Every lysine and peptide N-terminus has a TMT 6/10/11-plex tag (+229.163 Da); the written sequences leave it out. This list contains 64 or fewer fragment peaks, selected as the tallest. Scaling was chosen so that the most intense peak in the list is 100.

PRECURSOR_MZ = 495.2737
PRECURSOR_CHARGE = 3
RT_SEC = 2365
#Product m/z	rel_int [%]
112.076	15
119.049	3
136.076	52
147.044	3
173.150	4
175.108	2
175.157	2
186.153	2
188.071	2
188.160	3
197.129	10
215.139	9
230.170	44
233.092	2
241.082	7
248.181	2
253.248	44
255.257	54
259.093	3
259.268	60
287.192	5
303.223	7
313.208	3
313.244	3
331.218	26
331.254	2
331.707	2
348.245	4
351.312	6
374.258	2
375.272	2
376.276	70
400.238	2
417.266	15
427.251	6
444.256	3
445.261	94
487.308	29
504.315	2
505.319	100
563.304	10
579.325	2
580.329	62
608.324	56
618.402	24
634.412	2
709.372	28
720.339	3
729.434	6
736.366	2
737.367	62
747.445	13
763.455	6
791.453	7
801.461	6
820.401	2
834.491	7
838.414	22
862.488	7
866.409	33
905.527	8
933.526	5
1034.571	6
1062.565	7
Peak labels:
immonium Y 136.08
tag ion 230.17
int EE-H2O 241.08
int EE 259.09
a1 303.22
b1 331.22
y1 376.28
a2 417.27
b2-H2O 427.25
b2 445.26
y2-H2O 487.31
y2 505.32
a3 580.33
b3 608.32
y3 618.40
a4 709.37
b4-NH3 720.34
y4-H2O 729.43
b4 737.37
y4 747.45
a5 838.41
b5 866.41
Interpretation: TNYEEIEK, 99%
Elemental formula: C60[13C]8H108N12[15N]2O22; Monoisotopic mass: 1482.7972 Da; Precursor error: +1.4 ppm; Share of listed intensity explained: 70%; Backbone bonds with an ion: 7 of 7; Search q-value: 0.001; Cleavage: one end was not made by the enzyme

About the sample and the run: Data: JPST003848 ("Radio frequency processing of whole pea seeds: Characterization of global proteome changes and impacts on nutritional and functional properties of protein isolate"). Sample origin: Lathyrus oleraceus subsp. oleraceus. Proteolysis was carried out with trypsin. MS used: Q Exactive.